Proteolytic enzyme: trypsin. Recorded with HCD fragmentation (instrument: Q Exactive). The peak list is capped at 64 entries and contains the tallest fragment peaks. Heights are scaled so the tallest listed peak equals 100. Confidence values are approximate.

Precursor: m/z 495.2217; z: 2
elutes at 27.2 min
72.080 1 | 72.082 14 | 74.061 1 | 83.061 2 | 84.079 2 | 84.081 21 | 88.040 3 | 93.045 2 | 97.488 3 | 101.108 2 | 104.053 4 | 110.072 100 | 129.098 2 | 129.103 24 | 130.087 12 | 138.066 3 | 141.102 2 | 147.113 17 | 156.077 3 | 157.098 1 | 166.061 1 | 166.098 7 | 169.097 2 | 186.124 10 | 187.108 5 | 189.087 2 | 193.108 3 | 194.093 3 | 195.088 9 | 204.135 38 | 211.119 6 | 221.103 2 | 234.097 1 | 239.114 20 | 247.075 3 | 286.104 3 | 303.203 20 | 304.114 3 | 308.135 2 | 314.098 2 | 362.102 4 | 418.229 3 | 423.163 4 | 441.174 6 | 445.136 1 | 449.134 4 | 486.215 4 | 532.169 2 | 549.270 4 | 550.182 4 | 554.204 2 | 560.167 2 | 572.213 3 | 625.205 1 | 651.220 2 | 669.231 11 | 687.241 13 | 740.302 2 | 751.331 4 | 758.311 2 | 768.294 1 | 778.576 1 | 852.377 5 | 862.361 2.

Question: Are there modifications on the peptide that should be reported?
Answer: Nope.

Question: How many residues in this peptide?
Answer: 9 residues in total.

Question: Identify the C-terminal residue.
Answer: Lysine (K).

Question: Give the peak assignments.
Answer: 72.082 (imm. V), 74.061 (imm. T), 84.081 (imm. K-NH3), 88.040 (imm. D), 101.108 (imm. K), 104.053 (imm. M), 110.072 (imm. H), 129.103 (y1-H2O), 130.087 (y1-NH3), 147.113 (y1), 157.098 (int. VG), 186.124 (y2-H2O), 187.108 (y2-NH3), 189.087 (int. TS), 204.135 (y2), 211.119 (a2), 221.103 (b2-H2O), 239.114 (b2), 247.075 (int. DM), 286.104 (int. TSD-H2O), 303.203 (y3), 304.114 (int. TSD), 308.135 (b3-H2O), 362.102 (int. DMD), 418.229 (y4), 423.163 (b4-H2O), 441.174 (b4), 449.134 (int. SDMD), 486.215 (precursor-H2O^2), 549.270 (y5), 554.204 (b5-H2O), 572.213 (b5), 669.231 (b6-H2O), 687.241 (b6), 751.331 (y7), 768.294 (b7-H2O), 852.377 (y8)

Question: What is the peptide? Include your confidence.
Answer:
#1 HTSDMDVGK (99%)

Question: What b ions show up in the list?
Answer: b2, b4, b5 and b6.

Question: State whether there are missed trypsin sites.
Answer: None were missed.